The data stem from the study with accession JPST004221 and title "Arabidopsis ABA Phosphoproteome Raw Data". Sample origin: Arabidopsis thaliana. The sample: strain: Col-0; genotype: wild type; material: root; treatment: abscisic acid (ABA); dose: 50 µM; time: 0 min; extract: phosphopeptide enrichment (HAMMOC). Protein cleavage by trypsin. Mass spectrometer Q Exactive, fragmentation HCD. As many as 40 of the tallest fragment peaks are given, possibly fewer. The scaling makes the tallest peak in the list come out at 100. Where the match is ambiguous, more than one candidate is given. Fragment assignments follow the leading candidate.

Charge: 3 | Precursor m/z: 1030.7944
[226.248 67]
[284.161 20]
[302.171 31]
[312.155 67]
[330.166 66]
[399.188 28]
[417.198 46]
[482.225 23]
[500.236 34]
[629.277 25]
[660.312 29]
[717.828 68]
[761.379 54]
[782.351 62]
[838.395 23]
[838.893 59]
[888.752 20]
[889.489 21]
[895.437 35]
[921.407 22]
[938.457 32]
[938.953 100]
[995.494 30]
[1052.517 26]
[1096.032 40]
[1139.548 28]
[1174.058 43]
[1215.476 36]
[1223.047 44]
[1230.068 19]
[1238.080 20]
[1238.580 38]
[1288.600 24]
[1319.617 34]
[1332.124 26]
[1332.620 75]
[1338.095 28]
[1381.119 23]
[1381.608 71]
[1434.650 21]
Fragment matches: 761.38 = y7 | 1319.62 = y14 | 660.31 = y14^2 | 838.40 = y17^2 +LEN | 938.46 = y19^2 +SL | 1381.12 = y27^2 | 330.17 = b3 +[Acetyl]-SSI | 417.20 = b4 +S | 1215.48 = b11 | 1238.08 = y25-98^2 | 1288.60 = y26-98^2 | 1332.12 = y27-98^2 | 312.16 = b3-18 | 399.19 = b4-18 | 500.24 = b5-18 | 629.28 = b6-18 | 302.17 = a3 | 1238.58 = y25-98^2 iso1 | 1332.62 = y27-98^2 iso1
Peptide: [Acetyl]-SSISTESSS[Phospho]NLSLLENGGGGSDKPTAETSR [40%]; [Acetyl]-SSISTESS[Phospho]SNLSLLENGGGGSDKPTAETSR [30%]; [Acetyl]-SSISTES[Phospho]SSNLSLLENGGGGSDKPTAETSR [15%]